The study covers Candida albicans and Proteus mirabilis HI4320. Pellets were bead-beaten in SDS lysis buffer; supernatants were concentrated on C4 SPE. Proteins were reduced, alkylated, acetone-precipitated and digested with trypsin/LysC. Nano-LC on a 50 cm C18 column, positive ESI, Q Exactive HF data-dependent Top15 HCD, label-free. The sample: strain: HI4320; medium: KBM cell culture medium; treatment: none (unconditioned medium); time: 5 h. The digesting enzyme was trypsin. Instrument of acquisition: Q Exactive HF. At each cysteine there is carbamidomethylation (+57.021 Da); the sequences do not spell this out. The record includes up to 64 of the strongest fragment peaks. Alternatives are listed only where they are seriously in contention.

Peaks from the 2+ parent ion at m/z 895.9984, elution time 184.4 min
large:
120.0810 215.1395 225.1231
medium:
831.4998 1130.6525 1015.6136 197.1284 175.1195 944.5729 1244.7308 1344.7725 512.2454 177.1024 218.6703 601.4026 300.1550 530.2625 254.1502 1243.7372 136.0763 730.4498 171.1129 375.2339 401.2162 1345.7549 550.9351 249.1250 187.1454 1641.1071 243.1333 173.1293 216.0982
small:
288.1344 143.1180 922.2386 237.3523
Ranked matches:
1) ELGFTLDAITELLSIR	0.99
Modifications: none | Calculated monoisotopic mass: 1789.9826 Da | Intensity explained: 71% | Bond coverage: 12 of 15 | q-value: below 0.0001 | Residues the ladder does not order: E1-L2, S14-I15
Annotation: [(120.0810, "immonium F"), (143.1180, "int LG-CO"), (171.1129, "int LG"), (175.1195, "y1"), (215.1395, "a2"), (225.1231, "b2-H2O"), (243.1333, "b2"), (249.1250, "int FT"), (300.1550, "b3"), (375.2339, "y3"), (530.2625, "b5-H2O"), (601.4026, "y5"), (730.4498, "y6"), (831.4998, "y7"), (944.5729, "y8"), (1015.6136, "y9"), (1130.6525, "y10"), (1243.7372, "y11"), (1244.7308, "y11 isotope"), (1344.7725, "y12")]